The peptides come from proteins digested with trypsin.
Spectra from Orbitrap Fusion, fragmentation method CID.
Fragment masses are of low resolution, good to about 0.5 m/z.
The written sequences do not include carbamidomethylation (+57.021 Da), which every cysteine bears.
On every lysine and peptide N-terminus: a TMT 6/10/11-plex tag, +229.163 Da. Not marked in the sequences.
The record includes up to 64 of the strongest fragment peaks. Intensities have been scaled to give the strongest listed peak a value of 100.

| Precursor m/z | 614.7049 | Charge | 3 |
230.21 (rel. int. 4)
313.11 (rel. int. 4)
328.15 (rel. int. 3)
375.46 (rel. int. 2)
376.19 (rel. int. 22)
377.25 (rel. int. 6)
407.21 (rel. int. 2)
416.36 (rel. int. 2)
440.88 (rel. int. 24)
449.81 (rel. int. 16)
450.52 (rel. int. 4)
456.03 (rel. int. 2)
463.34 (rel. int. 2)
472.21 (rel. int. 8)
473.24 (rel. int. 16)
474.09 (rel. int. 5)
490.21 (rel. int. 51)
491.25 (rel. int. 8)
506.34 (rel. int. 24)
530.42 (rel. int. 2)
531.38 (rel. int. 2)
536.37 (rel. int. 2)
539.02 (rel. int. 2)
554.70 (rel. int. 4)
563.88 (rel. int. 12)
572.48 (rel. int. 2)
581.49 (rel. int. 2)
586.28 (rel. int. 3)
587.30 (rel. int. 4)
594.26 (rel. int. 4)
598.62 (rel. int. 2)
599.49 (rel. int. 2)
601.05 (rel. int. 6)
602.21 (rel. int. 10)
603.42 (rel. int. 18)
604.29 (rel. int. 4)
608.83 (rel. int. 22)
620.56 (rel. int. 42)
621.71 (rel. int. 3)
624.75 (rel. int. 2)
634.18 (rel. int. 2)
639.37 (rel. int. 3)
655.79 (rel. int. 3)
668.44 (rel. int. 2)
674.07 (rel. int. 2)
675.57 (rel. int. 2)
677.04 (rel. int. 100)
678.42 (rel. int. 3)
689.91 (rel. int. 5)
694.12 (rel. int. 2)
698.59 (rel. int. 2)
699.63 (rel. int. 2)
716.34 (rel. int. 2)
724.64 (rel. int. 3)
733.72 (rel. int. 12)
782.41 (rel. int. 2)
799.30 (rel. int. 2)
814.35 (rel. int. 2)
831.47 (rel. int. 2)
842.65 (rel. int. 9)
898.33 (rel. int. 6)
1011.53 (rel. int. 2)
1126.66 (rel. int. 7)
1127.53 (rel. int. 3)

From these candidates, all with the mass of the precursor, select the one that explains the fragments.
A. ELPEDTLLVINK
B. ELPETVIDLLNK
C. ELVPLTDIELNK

Answer: B

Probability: 99%
Labelled peaks: y1 376.19 | y1 iso1 377.25 | b6-H2O^2+ 440.88 | b6^2+ 449.81 | b2 472.21 | y2-NH3 or y6^2+ 473.24 | y2 490.21 | y2 iso1 491.25 | b7^2+ 506.34 | b8^2+ or y8-H2O^2+ 563.88 | y3-NH3 586.28 | y3 603.42 | y3 iso1 604.29 | parent-H2O^3+ 608.83 | b9^2+ 620.56 | b10^2+ 677.04 | y4 716.34 | b11^2+ or y11-H2O^2+ 733.72 | y5 831.47 | b6 898.33 | b7 1011.53